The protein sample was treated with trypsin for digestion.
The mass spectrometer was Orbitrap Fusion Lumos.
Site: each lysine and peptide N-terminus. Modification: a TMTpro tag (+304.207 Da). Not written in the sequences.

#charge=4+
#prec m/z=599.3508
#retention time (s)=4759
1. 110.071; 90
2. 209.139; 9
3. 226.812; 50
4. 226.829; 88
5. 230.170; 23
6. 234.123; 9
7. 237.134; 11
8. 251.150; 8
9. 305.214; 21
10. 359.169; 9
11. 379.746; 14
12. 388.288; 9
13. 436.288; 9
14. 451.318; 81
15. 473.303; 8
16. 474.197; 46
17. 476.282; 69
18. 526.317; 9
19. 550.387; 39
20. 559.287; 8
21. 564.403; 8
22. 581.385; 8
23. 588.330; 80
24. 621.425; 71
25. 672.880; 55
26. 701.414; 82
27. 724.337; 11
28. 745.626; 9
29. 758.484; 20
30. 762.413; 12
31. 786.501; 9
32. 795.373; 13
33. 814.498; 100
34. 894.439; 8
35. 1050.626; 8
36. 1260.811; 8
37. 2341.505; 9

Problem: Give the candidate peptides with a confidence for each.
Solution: PADIIHVPFNDLHAVK (0.99)

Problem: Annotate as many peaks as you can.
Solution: 814.498 -> b5, 110.071 -> imm(H), 701.414 -> b4, 451.318 -> y1, 588.330 -> b3, 621.425 -> y3, 476.282 -> b6(2+), 672.880 -> y9(2+), 474.197 -> int(PFND), 550.387 -> y2, 305.214 -> tag ion, 758.484 -> y4, 379.746 -> y4(2+), 762.413 -> b11(2+), 237.134 -> int(HV), 724.337 -> int(PFNDLH), 359.169 -> int(PFN), 209.139 -> int(HV-CO), 786.501 -> a5, 436.288 -> y5(2+), 1050.626 -> b7, 473.303 -> b2, 251.150 -> int(IH)

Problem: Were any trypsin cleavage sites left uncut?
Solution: It has none.